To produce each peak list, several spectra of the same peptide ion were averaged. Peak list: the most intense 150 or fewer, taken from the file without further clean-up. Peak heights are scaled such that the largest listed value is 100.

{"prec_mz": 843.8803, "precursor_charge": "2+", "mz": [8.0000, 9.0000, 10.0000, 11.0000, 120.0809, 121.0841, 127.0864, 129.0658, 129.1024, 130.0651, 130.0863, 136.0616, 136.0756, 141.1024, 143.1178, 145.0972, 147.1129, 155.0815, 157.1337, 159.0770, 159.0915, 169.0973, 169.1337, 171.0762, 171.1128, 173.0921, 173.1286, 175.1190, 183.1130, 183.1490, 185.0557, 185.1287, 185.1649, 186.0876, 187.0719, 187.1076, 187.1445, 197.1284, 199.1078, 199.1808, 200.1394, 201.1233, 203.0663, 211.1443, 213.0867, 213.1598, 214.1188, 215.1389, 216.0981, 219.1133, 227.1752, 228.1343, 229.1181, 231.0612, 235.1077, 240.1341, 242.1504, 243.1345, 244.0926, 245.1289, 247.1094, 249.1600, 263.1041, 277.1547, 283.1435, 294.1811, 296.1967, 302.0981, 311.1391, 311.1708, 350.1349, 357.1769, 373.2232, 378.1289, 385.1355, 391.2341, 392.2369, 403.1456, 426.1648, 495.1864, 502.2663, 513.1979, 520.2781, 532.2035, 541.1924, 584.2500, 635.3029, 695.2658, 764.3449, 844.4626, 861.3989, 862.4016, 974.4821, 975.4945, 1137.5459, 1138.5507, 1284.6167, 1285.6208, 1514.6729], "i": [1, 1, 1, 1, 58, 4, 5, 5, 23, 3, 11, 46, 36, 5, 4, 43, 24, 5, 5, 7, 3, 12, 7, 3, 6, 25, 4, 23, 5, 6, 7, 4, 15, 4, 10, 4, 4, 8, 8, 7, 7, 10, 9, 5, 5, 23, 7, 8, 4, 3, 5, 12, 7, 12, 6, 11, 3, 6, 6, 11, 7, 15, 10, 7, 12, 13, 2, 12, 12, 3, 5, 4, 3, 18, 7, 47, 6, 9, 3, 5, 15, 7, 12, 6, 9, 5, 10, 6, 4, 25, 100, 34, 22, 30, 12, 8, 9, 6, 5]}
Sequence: TAN(+0.98)DFYIPEDEPFK - 99%
Chemical formula: C78H107N15O27; Intensity explained: 63%; Organism: Escherichia coli; Order not fixed by the main ion series: T1-A2, N3-D4
Peak identities:
ion	m/z
y7	861.3989
imm. F	120.0809
y3	391.2341
a2	145.0972
imm. Y	136.0756
y7 M+1	862.4016
b2	173.0921
y1	147.1129
y1-H2O	129.1024
y8	974.4821
N(+0.98)DF internal	378.1289
y4-H2O	502.2663
y2	294.1811
N(+0.98)D internal	231.0612
AN(+0.98)D internal	302.0981
y9	1137.5459
y4	520.2781
FY-CO internal	283.1435
FY internal	311.1391
y1-NH3	130.0863
PF internal	245.1289
y5	635.3029
DF internal	263.1041
AN(+0.98) internal	187.0719
y10	1284.6167
N(+0.98)D-CO internal	203.0663
b4	403.1456
N(+0.98)DFY internal	541.1924
y9 M+1	1138.5507
AN(+0.98)-CO internal	159.0770
y2-NH3	277.1547
b4-H2O	385.1355
b6-H2O	695.2658
b5-H2O	532.2035
y10 M+1	1285.6208
y3 M+1	392.2369
DF-CO internal	235.1077
IP-CO internal	183.1490
b2-H2O	155.0815
y12	1514.6729
IP internal	211.1443
imm. F M+1	121.0841
y6	764.3449
y3-H2O	373.2232
DFY internal	426.1648

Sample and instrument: This sample is of Escherichia coli origin. The data were collected using HCD fragmentation.